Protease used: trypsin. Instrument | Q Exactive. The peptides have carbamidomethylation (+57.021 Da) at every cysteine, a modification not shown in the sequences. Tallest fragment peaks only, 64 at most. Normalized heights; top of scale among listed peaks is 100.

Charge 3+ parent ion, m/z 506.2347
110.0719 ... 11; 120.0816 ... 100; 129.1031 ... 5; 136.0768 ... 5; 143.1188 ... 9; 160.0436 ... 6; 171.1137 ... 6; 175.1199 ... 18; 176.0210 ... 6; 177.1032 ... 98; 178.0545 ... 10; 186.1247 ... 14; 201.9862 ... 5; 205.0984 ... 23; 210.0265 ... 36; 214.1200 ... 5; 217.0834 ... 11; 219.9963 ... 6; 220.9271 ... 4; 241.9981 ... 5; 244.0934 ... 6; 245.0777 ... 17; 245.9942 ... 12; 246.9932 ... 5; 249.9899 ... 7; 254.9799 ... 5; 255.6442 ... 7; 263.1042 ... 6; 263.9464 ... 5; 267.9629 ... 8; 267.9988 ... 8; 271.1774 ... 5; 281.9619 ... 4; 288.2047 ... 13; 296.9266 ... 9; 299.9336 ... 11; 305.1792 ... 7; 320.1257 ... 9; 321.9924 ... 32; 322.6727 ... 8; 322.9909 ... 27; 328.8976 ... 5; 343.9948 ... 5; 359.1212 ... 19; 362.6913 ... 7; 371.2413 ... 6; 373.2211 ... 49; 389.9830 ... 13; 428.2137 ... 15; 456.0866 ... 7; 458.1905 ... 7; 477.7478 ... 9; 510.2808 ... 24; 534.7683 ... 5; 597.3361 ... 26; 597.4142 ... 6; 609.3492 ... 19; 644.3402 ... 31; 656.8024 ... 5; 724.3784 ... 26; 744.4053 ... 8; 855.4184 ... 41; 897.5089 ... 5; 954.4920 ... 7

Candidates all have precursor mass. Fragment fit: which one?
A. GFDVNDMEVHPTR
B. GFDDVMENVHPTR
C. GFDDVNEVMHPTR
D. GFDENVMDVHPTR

Option D.

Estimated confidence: 99%
Fragment matches: 120.08 is imm. F, 177.10 is a2, 373.22 is y3, 855.42 is y7, 724.38 is y6, 510.28 is y4, 205.10 is b2, 359.12 is internal DEN, 609.35 is y5, 175.12 is y1, 245.08 is internal DE, 428.21 is y7^2+, 186.12 is internal NV-CO, 217.08 is internal DE-CO, 110.07 is imm. H, 477.75 is y8^2+, 320.13 is b3, 305.18 is y5^2+, 458.19 is internal DENV, 954.49 is y8, 362.69 is y6^2+, 255.64 is y4^2+, 263.10 is internal FD, 244.09 is internal EN, 534.77 is y9^2+, 656.80 is y11^2+, 214.12 is internal NV